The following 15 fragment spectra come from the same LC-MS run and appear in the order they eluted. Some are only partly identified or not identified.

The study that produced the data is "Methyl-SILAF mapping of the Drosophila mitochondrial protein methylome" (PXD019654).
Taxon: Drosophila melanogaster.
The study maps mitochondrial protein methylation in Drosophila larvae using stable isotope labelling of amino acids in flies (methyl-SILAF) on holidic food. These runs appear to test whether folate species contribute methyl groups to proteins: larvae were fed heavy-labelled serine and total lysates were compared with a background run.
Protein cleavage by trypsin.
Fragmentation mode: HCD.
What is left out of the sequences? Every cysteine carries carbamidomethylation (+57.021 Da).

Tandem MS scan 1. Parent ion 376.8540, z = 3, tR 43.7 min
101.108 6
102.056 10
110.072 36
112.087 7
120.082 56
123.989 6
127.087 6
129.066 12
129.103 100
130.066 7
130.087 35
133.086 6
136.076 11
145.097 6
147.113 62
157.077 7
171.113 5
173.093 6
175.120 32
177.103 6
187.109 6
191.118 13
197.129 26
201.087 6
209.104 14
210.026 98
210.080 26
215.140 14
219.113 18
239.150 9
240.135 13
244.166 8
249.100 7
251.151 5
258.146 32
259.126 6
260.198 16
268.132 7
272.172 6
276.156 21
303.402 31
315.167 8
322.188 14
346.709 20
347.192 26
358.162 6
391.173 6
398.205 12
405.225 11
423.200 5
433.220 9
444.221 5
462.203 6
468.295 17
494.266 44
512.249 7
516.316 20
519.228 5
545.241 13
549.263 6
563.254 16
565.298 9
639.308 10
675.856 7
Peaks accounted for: 101.11 = a1, 102.06 = imm(E), 120.08 = imm(F), 129.10 = y1-H2O, 130.07 = y2-NH3++, 130.09 = y1-NH3, 147.11 = y1, 240.14 = b2-H2O, 258.15 = b2, 259.13 = y2-NH3, 276.16 = y2, 315.17 = b3, 347.19 = y3, 391.17 = b7++, 398.21 = b4-CH4SO, 462.20 = b4, 494.27 = y4, 545.24 = b5-H2O, 563.25 = b5, 565.30 = y5
Hits: {"KEGM(+15.99)TAFAEK picked at isotope +1": "firm"}
Mods: oxidation on M4; Order taken from the database: K1-E2

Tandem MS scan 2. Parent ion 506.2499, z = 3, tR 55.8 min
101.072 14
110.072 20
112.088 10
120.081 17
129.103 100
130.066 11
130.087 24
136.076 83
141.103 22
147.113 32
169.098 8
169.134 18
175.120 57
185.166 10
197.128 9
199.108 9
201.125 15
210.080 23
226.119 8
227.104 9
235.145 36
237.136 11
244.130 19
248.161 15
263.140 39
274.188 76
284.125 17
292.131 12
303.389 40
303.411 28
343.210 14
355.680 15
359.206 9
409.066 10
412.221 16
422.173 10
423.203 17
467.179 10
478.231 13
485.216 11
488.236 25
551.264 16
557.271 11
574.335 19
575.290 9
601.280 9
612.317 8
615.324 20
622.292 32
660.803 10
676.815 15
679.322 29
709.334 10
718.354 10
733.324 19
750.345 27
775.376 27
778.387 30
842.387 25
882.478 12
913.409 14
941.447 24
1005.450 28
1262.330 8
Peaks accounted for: 101.07 = imm(Q), 112.09 = imm(R-NH3), 136.08 = imm(Y), 169.13 = a2, 175.12 = y1, 197.13 = b2, 284.13 = int(PAD), 292.13 = int(YGA), 359.21 = y3-CH4SO, 412.22 = int(PADK), 423.20 = y3, 478.23 = int(ADKY), 551.26 = y4, 615.32 = y6-CH4SO, 679.32 = y6, 778.39 = y7-CH4SO, 842.39 = y7, 941.45 = y8-CH4SO, 1005.45 = y8
Hits: {"VPADKYYGAQTM(+15.99)R picked at isotope +1": "firm"}
Mods: oxidation on M12; Order taken from the database: V1-P2, A3-K5, G8-A9, T11-M12

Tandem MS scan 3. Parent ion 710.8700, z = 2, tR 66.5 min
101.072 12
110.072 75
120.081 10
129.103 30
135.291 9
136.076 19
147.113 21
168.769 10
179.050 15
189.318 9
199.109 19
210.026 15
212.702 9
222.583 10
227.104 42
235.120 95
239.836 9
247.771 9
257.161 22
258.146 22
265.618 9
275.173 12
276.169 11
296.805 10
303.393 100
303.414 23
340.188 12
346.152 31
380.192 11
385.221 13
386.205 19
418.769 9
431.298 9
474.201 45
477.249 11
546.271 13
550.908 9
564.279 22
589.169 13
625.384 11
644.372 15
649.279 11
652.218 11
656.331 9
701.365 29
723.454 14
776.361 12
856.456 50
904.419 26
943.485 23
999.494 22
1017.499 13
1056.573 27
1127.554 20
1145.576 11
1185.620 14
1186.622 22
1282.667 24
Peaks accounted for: 101.07 = imm(Q), 110.07 = imm(H), 129.10 = y1-H2O, 147.11 = y1, 199.11 = int(PE-CO), 227.10 = int(PE), 235.12 = b2, 257.16 = y2-H2O, 258.15 = y2-NH3, 275.17 = y2, 340.19 = int(PEL), 346.15 = b3-H2O, 385.22 = y3-H2O, 386.21 = y3-NH3, 477.25 = b4, 546.27 = b5-H2O, 564.28 = b5, 644.37 = y5, 701.37 = p-H2O++, 776.36 = b7, 856.46 = y7, 904.42 = b8, 943.49 = y8, 999.49 = b9-H2O, 1017.50 = b9, 1056.57 = y9, 1127.55 = b10-H2O, 1185.62 = y10, 1186.62 = y10 iso1, 1282.67 = y11
Hits: {"HPELSPDQLQQK picked at isotope +1": "firm"}
Mods: none; Order taken from the database: P6-D7

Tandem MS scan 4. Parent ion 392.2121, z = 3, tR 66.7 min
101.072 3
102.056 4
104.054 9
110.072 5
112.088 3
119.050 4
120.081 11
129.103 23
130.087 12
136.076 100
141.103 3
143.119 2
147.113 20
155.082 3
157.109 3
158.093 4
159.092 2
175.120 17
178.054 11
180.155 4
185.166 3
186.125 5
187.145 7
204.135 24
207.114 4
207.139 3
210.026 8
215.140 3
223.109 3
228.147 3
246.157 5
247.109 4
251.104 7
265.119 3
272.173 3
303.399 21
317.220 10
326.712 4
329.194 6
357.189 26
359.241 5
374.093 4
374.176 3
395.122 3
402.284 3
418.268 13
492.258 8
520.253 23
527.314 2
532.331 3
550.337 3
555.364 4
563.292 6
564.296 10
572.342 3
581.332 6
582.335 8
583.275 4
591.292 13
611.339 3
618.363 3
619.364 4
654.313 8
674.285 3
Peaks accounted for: 102.06 = imm(E), 112.09 = imm(R-NH3), 129.10 = y1-H2O, 130.09 = y1-NH3, 136.08 = imm(Y), 147.11 = y1, 186.13 = y2-H2O, 187.15 = int(TL-CO), 204.14 = y2, 215.14 = int(TL), 228.15 = b2, 247.11 = int(YT-H2O), 265.12 = int(YT), 317.22 = y3, 329.19 = a3, 357.19 = b3, 418.27 = y4, 492.26 = a4, 520.25 = b4, 581.33 = y5, 582.34 = y5 iso1, 591.29 = b5
Hits: {"RAEYAYTLGK picked at isotope +3": "firm"}
Mods: none; Order taken from the database: R1-A2

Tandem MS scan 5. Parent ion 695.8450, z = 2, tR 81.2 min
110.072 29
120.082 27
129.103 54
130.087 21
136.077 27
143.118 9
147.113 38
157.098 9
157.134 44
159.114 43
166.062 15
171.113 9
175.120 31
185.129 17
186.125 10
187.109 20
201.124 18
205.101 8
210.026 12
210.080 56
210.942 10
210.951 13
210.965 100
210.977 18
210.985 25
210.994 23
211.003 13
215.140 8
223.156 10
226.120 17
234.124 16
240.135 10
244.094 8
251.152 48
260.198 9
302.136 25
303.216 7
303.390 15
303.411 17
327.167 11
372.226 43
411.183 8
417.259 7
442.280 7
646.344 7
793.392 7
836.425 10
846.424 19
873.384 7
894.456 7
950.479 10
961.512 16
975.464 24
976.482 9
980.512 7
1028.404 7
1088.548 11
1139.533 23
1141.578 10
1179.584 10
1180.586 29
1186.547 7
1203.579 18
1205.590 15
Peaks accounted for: 159.11 = a2, 175.12 = y1, 187.11 = b2, 302.14 = b3, 303.22 = y2, 417.26 = y3, 846.42 = y6, 975.46 = y7, 1088.55 = y8, 1186.55 = y9-NH3, 1203.58 = y9
Hits: {"SVDIENWENKR picked at isotope +1": "firm"}
Mods: none; Order taken from the database: S1-V2, N6-E8

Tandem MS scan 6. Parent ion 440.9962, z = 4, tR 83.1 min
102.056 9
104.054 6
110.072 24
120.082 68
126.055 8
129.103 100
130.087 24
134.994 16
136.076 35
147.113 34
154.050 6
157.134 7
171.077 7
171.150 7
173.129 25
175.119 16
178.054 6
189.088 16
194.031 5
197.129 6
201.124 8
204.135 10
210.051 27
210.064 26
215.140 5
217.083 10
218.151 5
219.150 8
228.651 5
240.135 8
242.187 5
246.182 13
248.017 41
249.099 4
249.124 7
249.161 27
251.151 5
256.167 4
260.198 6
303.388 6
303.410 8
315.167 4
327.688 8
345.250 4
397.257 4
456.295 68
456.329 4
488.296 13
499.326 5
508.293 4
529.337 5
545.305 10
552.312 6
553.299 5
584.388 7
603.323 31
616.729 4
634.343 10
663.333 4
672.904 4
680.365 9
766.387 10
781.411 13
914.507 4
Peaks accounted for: 102.06 = imm(E), 136.08 = imm(Y), 175.12 = y1, 189.09 = a2, 217.08 = b2, 228.65 = y4++, 456.30 = y4, 552.31 = y9++, 584.39 = y5, 672.90 = y11++
Hits: {"SEEALKEYNLKPLAR": "good"}
Mods: none; Mass error: +5.0 ppm; Peptide ends: one end was not made by the enzyme; Order taken from the database: S1-E2, E3-A4, L5-K6, E7-L10, P12-A14

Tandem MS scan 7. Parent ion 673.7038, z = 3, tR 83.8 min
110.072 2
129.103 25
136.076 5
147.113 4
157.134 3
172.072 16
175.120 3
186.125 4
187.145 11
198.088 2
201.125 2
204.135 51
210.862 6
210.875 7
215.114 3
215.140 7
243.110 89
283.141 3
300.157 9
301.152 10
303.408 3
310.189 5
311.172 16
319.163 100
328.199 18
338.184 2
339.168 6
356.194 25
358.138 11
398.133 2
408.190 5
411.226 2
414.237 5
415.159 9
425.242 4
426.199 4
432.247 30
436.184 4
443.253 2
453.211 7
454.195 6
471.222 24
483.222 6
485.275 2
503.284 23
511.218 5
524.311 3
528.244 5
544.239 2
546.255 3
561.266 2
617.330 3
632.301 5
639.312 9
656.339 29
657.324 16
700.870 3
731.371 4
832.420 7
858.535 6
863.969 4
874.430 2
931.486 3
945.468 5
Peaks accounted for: 110.07 = imm(H), 136.08 = imm(Y), 175.12 = y1, 544.24 = y5-NH3, 561.27 = y5, 632.30 = y6, 700.87 = y13++, 731.37 = y7, 832.42 = y8, 863.97 = y16++, 931.49 = y9
Hits: {"YKNLVHGFKVTVAEEGAR picked at isotope +1": "good"}
Mods: none; Order taken from the database: Y1-K2, N3-V5, H6-K9, E14-A17

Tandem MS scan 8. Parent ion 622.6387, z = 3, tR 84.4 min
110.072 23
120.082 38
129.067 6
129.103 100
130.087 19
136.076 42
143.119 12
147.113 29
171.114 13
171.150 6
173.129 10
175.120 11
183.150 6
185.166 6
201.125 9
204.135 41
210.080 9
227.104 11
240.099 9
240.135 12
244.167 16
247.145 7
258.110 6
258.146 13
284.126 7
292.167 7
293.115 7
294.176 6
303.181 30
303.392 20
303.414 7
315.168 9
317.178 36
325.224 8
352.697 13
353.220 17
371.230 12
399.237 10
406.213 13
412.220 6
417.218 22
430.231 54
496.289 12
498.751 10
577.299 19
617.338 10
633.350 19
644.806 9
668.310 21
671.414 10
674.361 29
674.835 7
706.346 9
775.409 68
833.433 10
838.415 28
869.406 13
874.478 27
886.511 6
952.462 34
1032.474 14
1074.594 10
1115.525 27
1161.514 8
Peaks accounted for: 110.07 = imm(H), 120.08 = imm(F), 129.10 = y1-H2O, 130.09 = y1-NH3, 136.08 = imm(Y), 147.11 = y1, 204.14 = y2, 227.10 = int(PE), 240.14 = b4-NH3++, 284.13 = int(PEG), 293.12 = int(EY), 315.17 = y3-H2O, 317.18 = b5++, 352.70 = b6++, 399.24 = b3, 412.22 = y4-H2O, 417.22 = b7++, 430.23 = y4, 496.29 = b4, 498.75 = b8++, 577.30 = y5, 633.35 = b5, 644.81 = b10++, 706.35 = y6, 833.43 = b7, 869.41 = y7, 1032.47 = y8, 1161.51 = y9
Hits: {"ERLPHAEYYEFPEGK picked at isotope +1": "firm"}
Mods: none; Order taken from the database: E1-L3, P12-E13

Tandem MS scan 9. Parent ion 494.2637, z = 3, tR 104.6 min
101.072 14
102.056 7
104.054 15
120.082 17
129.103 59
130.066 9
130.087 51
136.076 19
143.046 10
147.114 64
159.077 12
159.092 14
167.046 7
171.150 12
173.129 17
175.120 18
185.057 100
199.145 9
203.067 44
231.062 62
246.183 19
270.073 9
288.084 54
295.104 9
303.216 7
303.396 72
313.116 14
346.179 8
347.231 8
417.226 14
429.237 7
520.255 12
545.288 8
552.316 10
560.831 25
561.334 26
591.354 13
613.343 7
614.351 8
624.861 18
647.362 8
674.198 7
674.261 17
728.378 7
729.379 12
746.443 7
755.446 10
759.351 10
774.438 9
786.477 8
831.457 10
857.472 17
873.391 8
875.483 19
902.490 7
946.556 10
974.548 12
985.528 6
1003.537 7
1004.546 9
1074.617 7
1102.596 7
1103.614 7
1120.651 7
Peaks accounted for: 120.08 = imm(F), 129.10 = y1-H2O, 130.09 = y1-NH3, 136.08 = imm(Y), 147.11 = y1, 203.07 = a2, 231.06 = b2, 246.18 = y2, 270.07 = b3-H2O, 288.08 = b3, 346.18 = int(PFT), 347.23 = y3, 417.23 = int(PYR), 552.32 = y9-NH3++, 560.83 = y9++, 561.33 = y9++ iso1, 591.35 = y5, 624.86 = y11++, 774.44 = int(PYRIPF), 1120.65 = y9
Hits: {"DDGAPYRIPFTVK picked at isotope +2": "firm"}
Mods: none; Order taken from the database: P5-I8, P9-F10

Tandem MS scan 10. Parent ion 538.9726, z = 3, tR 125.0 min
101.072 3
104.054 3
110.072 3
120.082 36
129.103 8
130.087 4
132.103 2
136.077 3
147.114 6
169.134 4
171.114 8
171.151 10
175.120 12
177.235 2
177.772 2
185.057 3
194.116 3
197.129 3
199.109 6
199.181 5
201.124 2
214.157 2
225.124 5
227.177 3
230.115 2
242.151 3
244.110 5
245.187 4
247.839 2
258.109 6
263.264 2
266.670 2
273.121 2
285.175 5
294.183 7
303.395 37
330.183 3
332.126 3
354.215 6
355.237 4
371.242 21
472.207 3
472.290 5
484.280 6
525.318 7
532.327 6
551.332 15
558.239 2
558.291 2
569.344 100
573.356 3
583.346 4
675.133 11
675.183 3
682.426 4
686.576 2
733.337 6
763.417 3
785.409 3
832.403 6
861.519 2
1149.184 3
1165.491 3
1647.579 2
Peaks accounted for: 101.07 = imm(Q), 120.08 = imm(F), 169.13 = int(PV-CO), 171.11 = int(PT-CO), 175.12 = y1, 197.13 = int(PV), 199.11 = int(PT), 199.18 = a2, 214.16 = int(LQ-CO), 227.18 = b2, 230.12 = int(QE-CO), 242.15 = int(LQ), 258.11 = int(QE), 285.18 = y5++, 354.22 = y3-NH3, 355.24 = b3, 371.24 = y3, 472.21 = int(QEVD), 472.29 = y4, 484.28 = b4, 551.33 = y5-H2O, 569.34 = y5, 583.35 = b5, 682.43 = y6, 785.41 = b7
Hits: {"LLQEVDSFIPTPVR picked at isotope +1": "firm"}
Mods: none; Order taken from the database: D6-S7, P12-V13

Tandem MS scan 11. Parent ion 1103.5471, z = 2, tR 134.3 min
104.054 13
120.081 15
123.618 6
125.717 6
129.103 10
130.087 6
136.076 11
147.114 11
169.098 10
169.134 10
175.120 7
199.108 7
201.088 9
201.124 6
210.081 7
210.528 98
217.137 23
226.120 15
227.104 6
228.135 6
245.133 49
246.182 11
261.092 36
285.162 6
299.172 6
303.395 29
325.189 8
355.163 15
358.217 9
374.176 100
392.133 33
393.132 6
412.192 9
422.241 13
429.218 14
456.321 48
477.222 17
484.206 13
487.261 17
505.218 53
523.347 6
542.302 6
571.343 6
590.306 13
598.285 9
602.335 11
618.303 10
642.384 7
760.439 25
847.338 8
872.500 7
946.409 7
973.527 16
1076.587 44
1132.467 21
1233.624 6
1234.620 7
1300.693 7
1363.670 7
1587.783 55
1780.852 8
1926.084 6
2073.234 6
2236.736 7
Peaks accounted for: 104.05 = imm(M), 129.10 = y1-H2O, 130.09 = y1-NH3, 147.11 = y1, 217.14 = a2, 245.13 = b2, 246.18 = y2, 355.16 = int(PQE), 374.18 = b3, 392.13 = int(MEM), 456.32 = y4, 477.22 = a4, 484.21 = int(PQEE), 505.22 = b4, 571.34 = y5, 590.31 = a5, 618.30 = b5, 642.38 = y6, 872.50 = y8, 1233.62 = y11, 1234.62 = y11 iso1, 1587.78 = y14
Hits: {"LMEMIPQEEMTMVADPIVK picked at isotope +1": "firm"}
Mods: none; Order taken from the database: L1-M2, P6-E8, E9-T11, M12-V13, P16-I17

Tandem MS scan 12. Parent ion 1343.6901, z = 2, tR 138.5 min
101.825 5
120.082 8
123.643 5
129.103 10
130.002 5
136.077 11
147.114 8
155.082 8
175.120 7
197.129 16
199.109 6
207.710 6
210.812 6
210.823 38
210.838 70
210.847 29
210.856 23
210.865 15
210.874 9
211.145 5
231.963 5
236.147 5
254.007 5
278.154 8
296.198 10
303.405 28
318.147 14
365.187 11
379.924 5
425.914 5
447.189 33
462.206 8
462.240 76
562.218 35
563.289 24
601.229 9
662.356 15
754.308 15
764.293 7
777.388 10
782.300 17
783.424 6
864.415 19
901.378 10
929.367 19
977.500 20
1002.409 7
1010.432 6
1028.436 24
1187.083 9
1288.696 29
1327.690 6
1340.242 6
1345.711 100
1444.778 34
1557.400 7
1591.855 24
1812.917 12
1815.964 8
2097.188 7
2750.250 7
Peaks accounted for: 120.08 = imm(F), 129.10 = y1-H2O, 136.08 = imm(Y), 147.11 = y1, 155.08 = int(PG), 197.13 = b2-H2O, 199.11 = int(PT), 278.15 = y2, 296.20 = b3-H2O, 318.15 = int(PGY), 365.19 = y3, 447.19 = int(PGYE), 462.24 = y4, 562.22 = int(PGYED), 563.29 = y5, 662.36 = y6, 777.39 = y7, 864.42 = y8, 977.50 = y9, 1187.08 = y22++, 1288.70 = y12, 1327.69 = y13-H2O, 1345.71 = y13, 1444.78 = y14, 1591.86 = y15
Hits: {"ITVPGYEDGYFVGPTILSDVTPSMK": "good"}
Mods: none; Mass error: +15.2 ppm; Order taken from the database: I1-V3, P4-Y10, P14-I16

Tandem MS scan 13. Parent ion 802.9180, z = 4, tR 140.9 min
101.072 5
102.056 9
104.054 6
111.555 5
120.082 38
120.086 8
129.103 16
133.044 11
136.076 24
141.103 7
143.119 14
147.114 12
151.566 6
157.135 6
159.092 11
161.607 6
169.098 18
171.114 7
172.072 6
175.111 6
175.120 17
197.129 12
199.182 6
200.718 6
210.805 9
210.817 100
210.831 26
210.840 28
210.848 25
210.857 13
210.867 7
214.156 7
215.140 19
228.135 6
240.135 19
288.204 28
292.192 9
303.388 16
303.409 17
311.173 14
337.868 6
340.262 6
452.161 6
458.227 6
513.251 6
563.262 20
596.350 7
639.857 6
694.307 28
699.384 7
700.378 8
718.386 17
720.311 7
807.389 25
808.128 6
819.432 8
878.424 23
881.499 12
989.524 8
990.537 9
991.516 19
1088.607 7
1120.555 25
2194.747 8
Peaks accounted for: 101.07 = a1, 102.06 = imm(E), 104.05 = imm(M), 133.04 = imm(C(cam)), 136.08 = imm(Y), 175.12 = y1, 214.16 = a2, 288.20 = y2, 513.25 = int(PVVCG), 563.26 = y4, 639.86 = b12-NH3++, 694.31 = y5, 807.39 = y6, 878.42 = y7, 991.52 = y8, 1120.56 = y9
Hits: {"QIKKPVVCGIN(+0.98)GYCIANGLELALMCDLR picked at isotope +2": "tentative", "QIKKPVVCGINGYCIAN(+0.98)GLELALMCDLR picked at isotope +2": "speculative", "QIKKPVVCGINGYCIANGLELALMCDLR picked at isotope +3": "speculative"}
Either deamidation, or the instrument picked a heavier isotope.

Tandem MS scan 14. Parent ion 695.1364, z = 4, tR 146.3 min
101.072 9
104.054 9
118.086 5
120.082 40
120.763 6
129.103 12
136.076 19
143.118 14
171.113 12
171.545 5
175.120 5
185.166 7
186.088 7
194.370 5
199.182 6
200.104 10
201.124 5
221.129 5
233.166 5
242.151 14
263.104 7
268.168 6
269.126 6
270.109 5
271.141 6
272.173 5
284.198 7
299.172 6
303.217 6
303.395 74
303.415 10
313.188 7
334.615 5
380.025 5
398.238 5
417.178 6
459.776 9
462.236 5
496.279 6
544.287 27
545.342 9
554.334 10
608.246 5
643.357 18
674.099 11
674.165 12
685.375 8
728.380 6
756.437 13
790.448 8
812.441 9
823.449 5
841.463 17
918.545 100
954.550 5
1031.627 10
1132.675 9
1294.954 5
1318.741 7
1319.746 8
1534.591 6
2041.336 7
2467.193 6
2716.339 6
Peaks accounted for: 101.07 = imm(Q), 104.05 = imm(M), 120.08 = imm(F), 129.10 = y1-H2O, 136.08 = imm(Y), 143.12 = a2, 171.11 = b2, 186.09 = int(QG), 200.10 = int(AQ), 242.15 = int(GIA), 263.10 = int(FD), 271.14 = int(AAQ), 284.20 = b3, 303.22 = y2, 313.19 = int(LAQ), 459.78 = y7++, 545.34 = y4, 554.33 = b6, 685.38 = b7, 812.44 = y14++, 823.45 = b9-H2O, 841.46 = b9, 918.55 = y7, 954.55 = b10, 1031.63 = y8, 1132.68 = y9, 1318.74 = y11, 1319.75 = y11 iso1
Hits: {"IGIAAQMVGLAQGTFDATIPYLLERK picked at isotope +1": "firm"}
Mods: none; Order taken from the database: I1-G2, A4-Q6, V8-G9, A11-Q12, G13-F15, D16-A17, P20-L22, L23-E24, R25-K26

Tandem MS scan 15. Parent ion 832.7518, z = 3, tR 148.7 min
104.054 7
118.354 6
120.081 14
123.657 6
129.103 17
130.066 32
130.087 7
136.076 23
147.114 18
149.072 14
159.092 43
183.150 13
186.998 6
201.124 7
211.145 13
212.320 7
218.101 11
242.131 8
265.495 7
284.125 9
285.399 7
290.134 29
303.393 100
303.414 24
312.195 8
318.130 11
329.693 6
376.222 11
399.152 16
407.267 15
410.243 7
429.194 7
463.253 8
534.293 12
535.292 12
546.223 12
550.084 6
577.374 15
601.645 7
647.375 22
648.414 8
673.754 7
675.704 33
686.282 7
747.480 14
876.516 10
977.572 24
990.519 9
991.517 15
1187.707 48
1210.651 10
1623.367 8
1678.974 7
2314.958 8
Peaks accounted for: 104.05 = imm(M), 120.08 = imm(F), 129.10 = y1-H2O, 130.09 = y1-NH3, 147.11 = y1, 159.09 = imm(W), 284.13 = int(PDA), 290.13 = a2, 312.20 = int(TPL), 318.13 = b2, 399.15 = int(PDAD), 407.27 = y3, 546.22 = int(PDADF), 577.37 = y5, 648.41 = y6, 747.48 = y7, 876.52 = y8, 977.57 = y9, 1187.71 = y11
Hits: {"WMPDADFGTWTPLTEVAGLFLK picked at isotope +1": "good"}
Mods: none; Order taken from the database: W1-M2, P3-T11, P12-L13, G18-L19, F20-L21